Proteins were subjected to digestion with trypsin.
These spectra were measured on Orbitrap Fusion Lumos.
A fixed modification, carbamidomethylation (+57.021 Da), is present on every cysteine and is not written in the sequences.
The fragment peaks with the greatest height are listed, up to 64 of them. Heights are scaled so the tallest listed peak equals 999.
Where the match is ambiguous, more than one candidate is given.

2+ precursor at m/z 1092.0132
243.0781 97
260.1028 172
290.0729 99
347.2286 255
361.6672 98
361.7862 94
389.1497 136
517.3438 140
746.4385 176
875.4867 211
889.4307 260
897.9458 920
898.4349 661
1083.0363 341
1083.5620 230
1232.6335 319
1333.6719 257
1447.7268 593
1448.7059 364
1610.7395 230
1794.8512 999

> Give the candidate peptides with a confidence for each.
VCEPSYNTDELETQGITVK (confidence 0.99)

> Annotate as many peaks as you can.
260.1028: b2, 347.2286: y3, 389.1497: b3, 517.3438: y5, 746.4385: y7, 875.4867: y8, 889.4307: y16-NH3²⁺, 897.9458: y16²⁺, 1232.6335: y11, 1333.6719: y12, 1447.7268: y13, 1794.8512: y16